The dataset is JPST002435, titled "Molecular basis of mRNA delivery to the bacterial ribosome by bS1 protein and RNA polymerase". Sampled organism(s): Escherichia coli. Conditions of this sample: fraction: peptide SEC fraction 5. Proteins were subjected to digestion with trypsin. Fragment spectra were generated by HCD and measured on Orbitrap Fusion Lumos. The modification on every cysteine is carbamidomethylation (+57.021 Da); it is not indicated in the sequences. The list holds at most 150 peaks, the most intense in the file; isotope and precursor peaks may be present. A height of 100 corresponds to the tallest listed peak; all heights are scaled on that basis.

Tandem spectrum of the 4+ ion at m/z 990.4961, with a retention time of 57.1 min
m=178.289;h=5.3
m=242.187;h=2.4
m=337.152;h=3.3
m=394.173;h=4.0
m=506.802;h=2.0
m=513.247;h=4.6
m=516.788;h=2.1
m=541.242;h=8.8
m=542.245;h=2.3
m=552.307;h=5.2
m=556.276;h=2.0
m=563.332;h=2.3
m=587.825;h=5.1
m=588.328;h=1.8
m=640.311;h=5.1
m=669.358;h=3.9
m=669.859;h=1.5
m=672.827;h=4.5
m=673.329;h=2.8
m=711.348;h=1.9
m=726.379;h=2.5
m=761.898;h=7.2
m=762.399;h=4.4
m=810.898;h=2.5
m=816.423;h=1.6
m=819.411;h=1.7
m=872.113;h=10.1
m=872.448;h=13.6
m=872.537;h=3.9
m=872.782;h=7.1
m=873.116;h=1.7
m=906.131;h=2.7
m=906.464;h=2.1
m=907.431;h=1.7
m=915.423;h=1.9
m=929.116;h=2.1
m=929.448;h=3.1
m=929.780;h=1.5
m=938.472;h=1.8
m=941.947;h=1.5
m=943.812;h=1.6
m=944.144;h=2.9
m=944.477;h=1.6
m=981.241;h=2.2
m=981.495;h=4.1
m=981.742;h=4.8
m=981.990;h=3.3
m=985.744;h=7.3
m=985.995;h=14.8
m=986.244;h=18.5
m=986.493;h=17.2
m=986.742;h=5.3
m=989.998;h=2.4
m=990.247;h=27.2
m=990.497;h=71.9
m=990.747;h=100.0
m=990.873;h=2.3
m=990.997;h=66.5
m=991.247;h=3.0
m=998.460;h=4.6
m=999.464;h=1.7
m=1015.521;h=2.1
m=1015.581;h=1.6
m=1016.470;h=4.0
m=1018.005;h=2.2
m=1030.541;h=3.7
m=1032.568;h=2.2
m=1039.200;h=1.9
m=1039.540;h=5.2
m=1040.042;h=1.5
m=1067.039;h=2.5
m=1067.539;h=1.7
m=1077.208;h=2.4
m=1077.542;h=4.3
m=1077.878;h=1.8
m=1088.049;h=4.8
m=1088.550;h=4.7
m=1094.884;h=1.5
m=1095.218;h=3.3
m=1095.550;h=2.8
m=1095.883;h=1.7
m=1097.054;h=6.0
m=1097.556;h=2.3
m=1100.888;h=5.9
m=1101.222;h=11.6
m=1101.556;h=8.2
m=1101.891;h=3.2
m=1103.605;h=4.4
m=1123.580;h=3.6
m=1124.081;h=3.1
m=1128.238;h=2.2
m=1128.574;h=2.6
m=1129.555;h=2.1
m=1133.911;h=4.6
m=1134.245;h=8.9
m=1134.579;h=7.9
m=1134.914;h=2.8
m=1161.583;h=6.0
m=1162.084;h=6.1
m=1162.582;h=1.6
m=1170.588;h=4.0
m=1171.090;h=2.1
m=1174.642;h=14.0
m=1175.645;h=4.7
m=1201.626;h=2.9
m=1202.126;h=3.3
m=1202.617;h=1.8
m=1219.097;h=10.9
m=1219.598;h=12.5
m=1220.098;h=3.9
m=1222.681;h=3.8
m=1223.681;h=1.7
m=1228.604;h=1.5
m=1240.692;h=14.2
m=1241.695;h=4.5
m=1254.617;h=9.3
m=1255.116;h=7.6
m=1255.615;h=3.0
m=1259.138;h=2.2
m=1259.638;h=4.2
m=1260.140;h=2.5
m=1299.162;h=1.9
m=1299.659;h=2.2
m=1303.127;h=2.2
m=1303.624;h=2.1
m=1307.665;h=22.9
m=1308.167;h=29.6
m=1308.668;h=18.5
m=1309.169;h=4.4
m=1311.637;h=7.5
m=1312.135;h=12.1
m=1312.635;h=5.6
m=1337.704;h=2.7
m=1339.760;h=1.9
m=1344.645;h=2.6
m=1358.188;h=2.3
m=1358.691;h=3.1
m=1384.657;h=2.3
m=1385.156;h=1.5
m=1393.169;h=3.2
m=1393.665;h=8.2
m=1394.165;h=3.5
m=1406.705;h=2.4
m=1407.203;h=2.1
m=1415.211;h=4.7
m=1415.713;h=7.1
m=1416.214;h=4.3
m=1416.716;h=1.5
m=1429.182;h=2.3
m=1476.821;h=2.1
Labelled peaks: 516.788 is b9++ | 552.307 is b10++ | 563.332 is b5 | 587.825 is b11++ | 588.328 is b11++ iso1 | 669.358 is b12++ | 669.859 is b12++ iso1 | 726.379 is b13++ | 761.898 is b14++ | 762.399 is b14++ iso1 | 810.898 is b15-NH3++ | 816.423 is y7 | 819.411 is b15++ | 872.537 is b8 | 929.116 is y25+++ | 929.448 is y25+++ iso1 | 929.780 is y25+++ iso2 | 985.995 is parent-H2O++++ | 986.244 is parent-NH3++++ | 986.493 is parent-NH3++++ iso1 | 986.742 is parent-NH3++++ iso2 | 990.497 is parent++++ | 990.747 is parent++++ iso1 | 990.997 is parent++++ iso2 | 991.247 is parent++++ iso3 | 1032.568 is b9 | 1039.540 is y19++ | 1040.042 is y19++ iso1 | 1088.049 is y20++ | 1088.550 is y20++ iso1 | 1103.605 is b10 | 1161.583 is y21++ | 1162.084 is y21++ iso1 | 1162.582 is y21++ iso2 | 1174.642 is b11 | 1175.645 is b11 iso1 | 1219.097 is y22++ | 1219.598 is y22++ iso1 | 1220.098 is y22++ iso2 | 1222.681 is y11-H2O | 1223.681 is y11-H2O iso1 | 1240.692 is y11 | 1241.695 is y11 iso1 | 1254.617 is y23++ | 1255.116 is y23++ iso1 | 1255.615 is y23++ iso2 | 1303.127 is y24-NH3++ | 1303.624 is y24-NH3++ iso1 | 1311.637 is y24++ | 1312.135 is y24++ iso1 | 1312.635 is y24++ iso2 | 1337.704 is b12 | 1339.760 is y12 | 1384.657 is y25-NH3++ | 1385.156 is y25-NH3++ iso1 | 1393.169 is y25++ | 1393.665 is y25++ iso1 | 1394.165 is y25++ iso2 | 1476.821 is y13
Possible peptides:
  AIQLHPLVCAAYNADFD[-18.0106]GDQMAVHVPLTLEAQLEAR | 0.35